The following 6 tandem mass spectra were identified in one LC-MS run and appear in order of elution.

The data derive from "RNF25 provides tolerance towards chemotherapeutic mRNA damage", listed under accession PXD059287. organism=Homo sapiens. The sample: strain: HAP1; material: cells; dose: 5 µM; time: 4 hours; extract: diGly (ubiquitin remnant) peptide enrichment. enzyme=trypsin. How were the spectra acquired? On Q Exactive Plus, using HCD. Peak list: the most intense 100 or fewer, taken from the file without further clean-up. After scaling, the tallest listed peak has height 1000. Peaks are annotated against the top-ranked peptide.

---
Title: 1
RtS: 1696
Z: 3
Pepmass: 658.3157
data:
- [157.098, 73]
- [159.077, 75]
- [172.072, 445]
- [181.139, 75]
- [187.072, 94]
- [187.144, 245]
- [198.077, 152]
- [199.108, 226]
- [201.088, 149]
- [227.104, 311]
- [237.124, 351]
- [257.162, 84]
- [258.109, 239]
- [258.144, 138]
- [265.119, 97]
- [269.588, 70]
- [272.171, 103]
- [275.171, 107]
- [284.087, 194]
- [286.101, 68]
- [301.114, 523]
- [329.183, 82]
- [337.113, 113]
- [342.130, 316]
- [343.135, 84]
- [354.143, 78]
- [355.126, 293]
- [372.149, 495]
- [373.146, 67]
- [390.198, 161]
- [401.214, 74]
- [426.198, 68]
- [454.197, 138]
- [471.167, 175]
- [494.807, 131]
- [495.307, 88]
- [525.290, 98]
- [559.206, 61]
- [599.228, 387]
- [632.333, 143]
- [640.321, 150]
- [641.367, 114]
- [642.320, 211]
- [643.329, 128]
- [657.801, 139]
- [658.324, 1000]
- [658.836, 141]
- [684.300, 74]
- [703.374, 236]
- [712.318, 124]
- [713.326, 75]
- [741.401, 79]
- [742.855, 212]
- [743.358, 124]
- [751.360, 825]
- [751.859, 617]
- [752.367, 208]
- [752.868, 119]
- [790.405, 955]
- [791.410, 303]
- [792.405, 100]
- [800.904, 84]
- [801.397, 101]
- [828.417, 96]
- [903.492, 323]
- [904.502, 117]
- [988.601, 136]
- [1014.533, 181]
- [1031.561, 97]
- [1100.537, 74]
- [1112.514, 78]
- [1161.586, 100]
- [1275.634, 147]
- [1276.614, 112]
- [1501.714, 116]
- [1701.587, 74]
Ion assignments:
- int. SA, 159.077
- b2, 172.072
- int. GE, 187.072
- int. PE-CO, 199.108
- int. EA, 201.088
- int. PE, 227.104
- y2-H2O, 257.162
- int. EQ, 258.109
- y2-NH3, 258.144
- y2, 275.171
- b3-NH3, 284.087
- b3, 301.114
- int. QIS, 329.183
- int. PED, 342.130
- int. PED M+1, 343.135
- b4-H2O, 354.143
- b4-NH3, 355.126
- b4, 372.149
- y3, 390.198
- int. SAK(gg), 401.214
- b5-NH3, 454.197
- int. PEDEQ, 599.228
- y4, 632.333
- y5, 703.374
- int. PEDEQI, 712.318
- int. PEDEQI M+1, 713.326
- y12++, 751.360
- y12++ M+1, 751.859
- y12++ M+2, 752.367
- y12++ M+3, 752.868
- y6, 790.405
- y6 M+1, 791.410
- y7, 903.492
- y7 M+1, 904.502
- y12, 1501.714
Matches:
1) NGEAVPEDEQISAK(gg)DQK isolated at M+1 | 0.99
Modified residues: a diglycine remnant of ubiquitin on K14; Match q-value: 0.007

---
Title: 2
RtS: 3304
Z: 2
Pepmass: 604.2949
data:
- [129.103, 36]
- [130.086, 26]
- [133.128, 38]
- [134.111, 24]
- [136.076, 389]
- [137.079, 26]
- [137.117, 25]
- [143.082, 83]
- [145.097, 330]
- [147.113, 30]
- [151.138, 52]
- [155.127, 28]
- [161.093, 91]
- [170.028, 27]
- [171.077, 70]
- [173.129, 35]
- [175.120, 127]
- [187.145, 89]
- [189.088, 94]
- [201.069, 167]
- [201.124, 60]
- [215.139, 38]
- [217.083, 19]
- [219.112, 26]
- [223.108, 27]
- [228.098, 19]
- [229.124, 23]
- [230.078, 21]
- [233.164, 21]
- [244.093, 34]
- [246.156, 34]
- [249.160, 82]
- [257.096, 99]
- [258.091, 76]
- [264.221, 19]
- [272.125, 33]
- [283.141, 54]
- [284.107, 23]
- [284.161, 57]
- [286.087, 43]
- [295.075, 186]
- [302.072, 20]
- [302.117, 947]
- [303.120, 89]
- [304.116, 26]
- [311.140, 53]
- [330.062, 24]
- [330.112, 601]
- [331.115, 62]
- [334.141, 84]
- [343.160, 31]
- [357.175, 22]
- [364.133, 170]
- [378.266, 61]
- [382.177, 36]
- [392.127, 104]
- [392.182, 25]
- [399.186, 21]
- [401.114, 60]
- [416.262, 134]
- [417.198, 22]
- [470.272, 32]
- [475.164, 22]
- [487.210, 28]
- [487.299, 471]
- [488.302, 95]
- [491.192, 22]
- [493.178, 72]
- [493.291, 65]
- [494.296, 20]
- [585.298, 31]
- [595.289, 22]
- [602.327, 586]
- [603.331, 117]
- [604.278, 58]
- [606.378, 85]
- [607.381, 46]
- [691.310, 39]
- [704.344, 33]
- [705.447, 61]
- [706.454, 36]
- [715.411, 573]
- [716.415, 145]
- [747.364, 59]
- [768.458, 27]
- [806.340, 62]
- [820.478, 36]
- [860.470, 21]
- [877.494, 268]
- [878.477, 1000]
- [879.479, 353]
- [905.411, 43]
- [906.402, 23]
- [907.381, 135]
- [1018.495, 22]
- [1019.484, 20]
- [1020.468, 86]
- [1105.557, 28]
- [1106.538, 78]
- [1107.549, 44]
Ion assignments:
- imm. Y, 136.076
- imm. Y M+1, 137.079
- y1, 175.120
- int. DAG, 244.093
- y2, 246.156
- a2, 302.117
- a2 M+1, 303.120
- b2, 330.112
- b2 M+1, 331.115
- int. LDAG, 357.175
- int. C[+125.0477]Y-CO, 364.133
- int. C[+125.0477]Y, 392.127
- int. YLD, 392.182
- y4, 416.262
- y5-NH3, 470.272
- b3-H2O, 475.164
- y5, 487.299
- y5 M+1, 488.302
- b3, 493.178
- y6-NH3, 585.298
- parent-H2O++, 595.289
- y6, 602.327
- y6 M+1, 603.331
- y7, 715.411
- y7 M+1, 716.415
- y8-H2O, 860.470
- y8, 878.477
- y8 M+1, 879.479
- y9, 1106.538
- y9 M+1, 1107.549
Matches:
1) TC[+125.0477]YLDAGLAR | 0.90

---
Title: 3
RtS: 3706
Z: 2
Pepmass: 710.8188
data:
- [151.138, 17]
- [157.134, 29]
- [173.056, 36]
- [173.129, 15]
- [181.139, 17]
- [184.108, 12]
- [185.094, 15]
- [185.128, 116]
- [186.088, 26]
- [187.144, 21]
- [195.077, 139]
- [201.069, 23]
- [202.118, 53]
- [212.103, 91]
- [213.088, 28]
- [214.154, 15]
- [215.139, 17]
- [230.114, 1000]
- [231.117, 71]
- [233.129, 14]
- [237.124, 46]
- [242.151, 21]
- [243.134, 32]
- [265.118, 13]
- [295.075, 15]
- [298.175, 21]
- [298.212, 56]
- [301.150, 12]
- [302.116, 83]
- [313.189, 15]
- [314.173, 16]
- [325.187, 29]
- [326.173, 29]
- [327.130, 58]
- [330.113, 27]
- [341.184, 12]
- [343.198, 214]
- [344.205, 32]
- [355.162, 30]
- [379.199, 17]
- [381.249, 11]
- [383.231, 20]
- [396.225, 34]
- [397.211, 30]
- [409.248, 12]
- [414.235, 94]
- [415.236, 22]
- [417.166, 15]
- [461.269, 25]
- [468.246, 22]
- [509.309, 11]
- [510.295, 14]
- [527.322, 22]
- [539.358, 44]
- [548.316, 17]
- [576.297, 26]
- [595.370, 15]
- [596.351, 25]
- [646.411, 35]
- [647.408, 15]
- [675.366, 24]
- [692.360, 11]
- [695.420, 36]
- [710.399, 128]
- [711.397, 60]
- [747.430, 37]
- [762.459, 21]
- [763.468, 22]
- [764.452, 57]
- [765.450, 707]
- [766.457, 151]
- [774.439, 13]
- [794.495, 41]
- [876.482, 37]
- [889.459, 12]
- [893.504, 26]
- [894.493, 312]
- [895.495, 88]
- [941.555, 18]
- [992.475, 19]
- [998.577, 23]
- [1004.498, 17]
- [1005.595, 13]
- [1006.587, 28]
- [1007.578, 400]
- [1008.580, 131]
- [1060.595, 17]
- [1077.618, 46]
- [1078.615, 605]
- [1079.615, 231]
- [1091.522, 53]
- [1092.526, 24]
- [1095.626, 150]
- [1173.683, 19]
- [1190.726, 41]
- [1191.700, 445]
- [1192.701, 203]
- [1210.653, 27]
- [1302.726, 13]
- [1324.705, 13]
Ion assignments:
- y1, 151.138
- y2, 298.212
- a2, 302.116
- b2, 330.113
- y3, 461.269
- y4, 576.297
- y5, 675.366
- y6, 774.439
- y7, 889.459
- y8, 1004.498
- y9, 1091.522
- y9 M+1, 1092.526
Matches:
1) TC[+125.0477]SDDVVDYFK[+4.0251] | 0.90

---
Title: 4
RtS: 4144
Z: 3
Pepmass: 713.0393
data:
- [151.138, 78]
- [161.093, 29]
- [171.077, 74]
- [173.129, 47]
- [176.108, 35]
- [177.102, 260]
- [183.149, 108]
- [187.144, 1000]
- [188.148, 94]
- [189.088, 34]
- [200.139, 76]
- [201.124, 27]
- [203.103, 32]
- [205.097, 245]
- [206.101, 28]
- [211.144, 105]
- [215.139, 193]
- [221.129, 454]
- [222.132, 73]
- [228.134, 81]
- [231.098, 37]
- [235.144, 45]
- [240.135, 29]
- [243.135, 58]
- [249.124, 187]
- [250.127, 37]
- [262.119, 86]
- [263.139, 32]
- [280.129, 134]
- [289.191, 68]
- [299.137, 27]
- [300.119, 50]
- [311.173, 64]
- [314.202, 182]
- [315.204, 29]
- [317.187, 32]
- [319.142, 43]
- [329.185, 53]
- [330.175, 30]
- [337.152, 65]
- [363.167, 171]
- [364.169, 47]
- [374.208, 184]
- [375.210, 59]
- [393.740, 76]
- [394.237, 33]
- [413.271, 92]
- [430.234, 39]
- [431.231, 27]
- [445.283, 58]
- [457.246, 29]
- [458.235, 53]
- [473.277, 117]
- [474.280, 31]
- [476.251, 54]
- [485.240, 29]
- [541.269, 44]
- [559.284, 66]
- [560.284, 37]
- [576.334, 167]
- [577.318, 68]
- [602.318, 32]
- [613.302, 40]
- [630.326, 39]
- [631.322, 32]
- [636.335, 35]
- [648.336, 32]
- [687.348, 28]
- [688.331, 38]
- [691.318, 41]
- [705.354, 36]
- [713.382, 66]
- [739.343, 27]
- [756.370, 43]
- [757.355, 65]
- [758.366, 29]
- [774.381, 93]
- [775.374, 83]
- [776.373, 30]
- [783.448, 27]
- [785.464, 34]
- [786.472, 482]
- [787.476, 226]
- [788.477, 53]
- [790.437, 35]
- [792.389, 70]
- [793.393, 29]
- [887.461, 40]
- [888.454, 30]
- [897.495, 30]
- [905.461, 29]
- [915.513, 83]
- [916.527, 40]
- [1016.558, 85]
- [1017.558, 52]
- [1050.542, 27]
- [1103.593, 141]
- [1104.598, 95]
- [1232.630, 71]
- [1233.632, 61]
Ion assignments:
- y1, 151.138
- a2, 221.129
- a2 M+1, 222.132
- b2, 249.124
- b2 M+1, 250.127
- int. NLT-H2O, 311.173
- y2, 314.202
- y2 M+1, 315.204
- int. NLT, 329.185
- b3, 363.167
- b3 M+1, 364.169
- int. PIY, 374.208
- int. PIY M+1, 375.210
- y6++, 393.740
- y6++ M+1, 394.237
- y3, 413.271
- int. PIYV, 473.277
- int. PIYV M+1, 474.280
- b4, 476.251
- b5-H2O, 559.284
- b5-H2O M+1, 560.284
- y4, 576.334
- b6-H2O, 630.326
- int. PIYVY, 636.335
- b6, 648.336
- b7-H2O, 687.348
- b7-NH3, 688.331
- b7, 705.354
- b8-H2O, 774.381
- y6, 786.472
- y6 M+1, 787.476
- y6 M+2, 788.477
- b8, 792.389
- b8 M+1, 793.393
- b9-H2O, 887.461
- b9-NH3, 888.454
- y7-H2O, 897.495
- y7, 915.513
- y8, 1016.558
- y8 M+1, 1017.558
- y9, 1103.593
- y9 M+1, 1104.598
- y10, 1232.630
- y10 M+1, 1233.632
Matches:
1) TFNLTAGSLESTEPIYVYK(+4) | 0.99
Modified residues: a SILAC label on K19; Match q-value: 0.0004

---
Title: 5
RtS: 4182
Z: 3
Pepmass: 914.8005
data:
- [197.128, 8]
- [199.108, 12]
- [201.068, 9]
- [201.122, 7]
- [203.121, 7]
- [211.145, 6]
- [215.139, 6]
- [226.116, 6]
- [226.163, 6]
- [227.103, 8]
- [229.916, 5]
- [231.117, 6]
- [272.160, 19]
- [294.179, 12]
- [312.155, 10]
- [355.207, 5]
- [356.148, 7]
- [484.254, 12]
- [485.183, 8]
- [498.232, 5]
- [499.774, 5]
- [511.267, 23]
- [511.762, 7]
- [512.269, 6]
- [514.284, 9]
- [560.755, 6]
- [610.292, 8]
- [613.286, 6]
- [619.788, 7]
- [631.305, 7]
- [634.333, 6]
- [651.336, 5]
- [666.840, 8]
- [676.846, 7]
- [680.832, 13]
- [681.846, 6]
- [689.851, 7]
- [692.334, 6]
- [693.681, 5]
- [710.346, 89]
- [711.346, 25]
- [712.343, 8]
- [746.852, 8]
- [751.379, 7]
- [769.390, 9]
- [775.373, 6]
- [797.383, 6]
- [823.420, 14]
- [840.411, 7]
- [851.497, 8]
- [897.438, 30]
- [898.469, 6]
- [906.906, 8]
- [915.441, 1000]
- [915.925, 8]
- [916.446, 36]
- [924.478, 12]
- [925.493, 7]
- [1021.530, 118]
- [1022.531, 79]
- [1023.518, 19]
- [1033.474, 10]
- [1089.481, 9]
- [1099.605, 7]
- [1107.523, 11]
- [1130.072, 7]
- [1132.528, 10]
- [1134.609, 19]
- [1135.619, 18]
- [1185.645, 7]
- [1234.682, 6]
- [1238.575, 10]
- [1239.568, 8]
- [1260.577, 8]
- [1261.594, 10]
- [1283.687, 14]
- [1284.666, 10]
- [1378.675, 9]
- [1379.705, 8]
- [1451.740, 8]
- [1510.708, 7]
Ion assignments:
- int. PV, 197.128
- int. TP, 199.108
- int. VM-CO, 203.121
- int. LP, 211.145
- int. TI, 215.139
- y2, 226.163
- int. PE, 227.103
- int. VM, 231.117
- b3, 272.160
- int. PVD, 312.155
- y3, 355.207
- int. PEE, 356.148
- y4, 484.254
- int. PVDW, 498.232
- y9++, 511.267
- y5, 613.286
- b12-H2O++, 631.305
- b13-H2O++, 680.832
- b13++, 689.851
- y6-H2O, 692.334
- y6, 710.346
- y6 M+1, 711.346
- y6 M+2, 712.343
- b14-NH3++, 746.852
- b7-H2O, 751.379
- b7, 769.390
- y7, 823.420
- y8, 924.478
- y9, 1021.530
- y9 M+1, 1022.531
- b21++, 1130.072
- y10, 1134.609
- y10 M+1, 1135.619
- b12-H2O, 1261.594
- b13, 1378.675
Matches:
1) VATPVDWK(+8)DGDSVMVLPTIPEEEAK(+8) | 0.99
Modified residues: a heavy SILAC label on K8 and a heavy SILAC label on K25; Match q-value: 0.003

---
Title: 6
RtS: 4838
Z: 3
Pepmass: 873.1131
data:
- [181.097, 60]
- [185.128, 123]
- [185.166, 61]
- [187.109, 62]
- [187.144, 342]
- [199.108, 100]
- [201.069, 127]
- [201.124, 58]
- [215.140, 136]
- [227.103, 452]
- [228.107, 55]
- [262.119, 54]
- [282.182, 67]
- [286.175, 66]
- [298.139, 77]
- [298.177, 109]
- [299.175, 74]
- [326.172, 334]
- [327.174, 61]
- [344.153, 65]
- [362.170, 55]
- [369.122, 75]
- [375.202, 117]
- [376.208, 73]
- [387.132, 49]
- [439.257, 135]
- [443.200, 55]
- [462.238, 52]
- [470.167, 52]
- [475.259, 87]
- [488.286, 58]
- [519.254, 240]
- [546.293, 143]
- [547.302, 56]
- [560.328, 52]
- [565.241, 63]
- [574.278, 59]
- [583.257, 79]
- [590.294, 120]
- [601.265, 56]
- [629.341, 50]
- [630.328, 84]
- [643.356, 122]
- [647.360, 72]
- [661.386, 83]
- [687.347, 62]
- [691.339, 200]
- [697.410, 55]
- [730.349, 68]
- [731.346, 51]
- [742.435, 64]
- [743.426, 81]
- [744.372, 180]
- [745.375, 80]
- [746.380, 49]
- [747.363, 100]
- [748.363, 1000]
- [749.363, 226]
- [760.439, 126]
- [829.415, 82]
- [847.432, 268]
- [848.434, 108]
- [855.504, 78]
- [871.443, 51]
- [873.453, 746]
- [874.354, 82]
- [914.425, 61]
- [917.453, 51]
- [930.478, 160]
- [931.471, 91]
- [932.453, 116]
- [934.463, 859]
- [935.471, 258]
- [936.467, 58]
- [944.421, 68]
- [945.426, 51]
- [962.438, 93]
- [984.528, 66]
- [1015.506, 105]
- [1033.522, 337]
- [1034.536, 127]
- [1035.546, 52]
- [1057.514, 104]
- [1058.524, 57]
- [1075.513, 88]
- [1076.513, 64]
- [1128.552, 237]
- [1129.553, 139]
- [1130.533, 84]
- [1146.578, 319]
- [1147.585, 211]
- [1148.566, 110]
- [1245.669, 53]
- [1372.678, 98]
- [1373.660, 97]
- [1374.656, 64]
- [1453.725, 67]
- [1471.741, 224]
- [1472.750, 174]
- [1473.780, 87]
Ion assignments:
- int. TP-H2O, 181.097
- y1, 185.128
- int. VS, 187.109
- a2, 187.144
- int. TP, 199.108
- b2, 215.140
- int. PE, 227.103
- int. PE M+1, 228.107
- int. LAP, 282.182
- int. VSV, 286.175
- int. APE, 298.139
- y2, 299.175
- int. PEV, 326.172
- int. PEV M+1, 327.174
- int. PTY, 362.170
- int. C[+125.0477]GT-H2O, 369.122
- int. C[+125.0477]GT, 387.132
- int. PEVL, 439.257
- b3, 443.200
- y3, 462.238
- int. PTYL, 475.259
- y4, 519.254
- int. PTYLA, 546.293
- int. PTYLA M+1, 547.302
- b5-H2O, 583.257
- y5, 590.294
- b5, 601.265
- y6, 691.339
- y7-H2O, 730.349
- y7-H2O M+1, 731.346
- y7, 748.363
- y7 M+1, 749.363
- y8-H2O, 829.415
- y8, 847.432
- y8 M+1, 848.434
- y9-NH3, 917.453
- y9, 934.463
- y9 M+1, 935.471
- y9 M+2, 936.467
- b8-H2O, 944.421
- b8-H2O M+1, 945.426
- b8, 962.438
- y10-H2O, 1015.506
- y10, 1033.522
- b9-H2O, 1057.514
- b9-H2O M+1, 1058.524
- b9, 1075.513
- b9 M+1, 1076.513
- b10-H2O, 1128.552
- b10-H2O M+1, 1129.553
- y12, 1245.669
- b13-H2O, 1453.725
- b13, 1471.741
- b13 M+1, 1472.750
Matches:
1) TLC[+125.0477]GTPTYLAPEVLVSVGTAGYNR[+10.0083] | 0.90